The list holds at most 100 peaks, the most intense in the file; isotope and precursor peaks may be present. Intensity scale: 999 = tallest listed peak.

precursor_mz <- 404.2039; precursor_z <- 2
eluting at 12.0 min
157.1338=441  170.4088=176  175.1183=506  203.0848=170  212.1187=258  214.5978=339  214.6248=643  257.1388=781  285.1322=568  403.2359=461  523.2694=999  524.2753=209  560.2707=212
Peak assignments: y5 = 523.2694 | a2 = 257.1388 | b2 = 285.1322 | y1 = 175.1183 | y5 iso1 = 524.2753
Shortlist:
#1 HFPGHGR (moderate)
Neutral mass: 806.393 Da

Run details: The sample analysed here came from Mycobacterium tuberculosis. The protease here was trypsin. Acquired on Q Exactive.